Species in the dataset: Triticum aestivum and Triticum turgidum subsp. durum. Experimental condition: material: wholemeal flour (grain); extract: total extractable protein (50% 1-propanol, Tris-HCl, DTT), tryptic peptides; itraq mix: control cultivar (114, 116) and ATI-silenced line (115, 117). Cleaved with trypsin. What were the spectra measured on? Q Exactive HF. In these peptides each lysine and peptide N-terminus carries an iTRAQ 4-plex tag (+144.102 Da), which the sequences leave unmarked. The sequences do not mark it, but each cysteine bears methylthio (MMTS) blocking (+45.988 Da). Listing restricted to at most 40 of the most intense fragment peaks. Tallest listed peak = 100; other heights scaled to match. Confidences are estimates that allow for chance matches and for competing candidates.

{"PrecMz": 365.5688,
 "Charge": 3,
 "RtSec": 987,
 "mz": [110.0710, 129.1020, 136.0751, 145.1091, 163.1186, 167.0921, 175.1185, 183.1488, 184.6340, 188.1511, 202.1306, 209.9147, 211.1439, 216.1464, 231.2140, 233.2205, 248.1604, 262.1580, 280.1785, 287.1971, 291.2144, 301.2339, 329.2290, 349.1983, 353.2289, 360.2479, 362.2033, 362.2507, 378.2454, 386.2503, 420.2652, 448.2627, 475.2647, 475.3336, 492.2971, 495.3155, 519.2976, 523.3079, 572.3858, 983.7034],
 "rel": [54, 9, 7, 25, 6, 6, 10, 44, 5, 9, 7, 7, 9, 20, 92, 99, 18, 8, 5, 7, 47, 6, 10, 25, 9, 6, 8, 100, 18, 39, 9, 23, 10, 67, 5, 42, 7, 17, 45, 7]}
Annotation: y1 +K at 291.2144, y2 +A at 362.2507, y3 +L at 475.3336, y4 +P at 572.3858, b1 +A at 216.1464, b2 +I at 329.2290, b3 +G at 386.2503, b4 +H at 523.3079, b4++ at 262.1580, a1 at 188.1511, a2 at 301.2339, a4 at 495.3155, internal-PL-CO at 183.1488, internal-PL at 211.1439, immonium H at 110.0710, intact tag at 145.1091
Rank 1: AIGHPLAK
Conf.: near certain, 99%
Formula: C45[13C]6H87N13[15N]2O11 | Monoisotopic mass: 1093.6851 Da | Backbone bonds with an ion: 7 of 7 | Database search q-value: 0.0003 | Neutral mass: 1093.685 Da | Order not shown by the fragments: none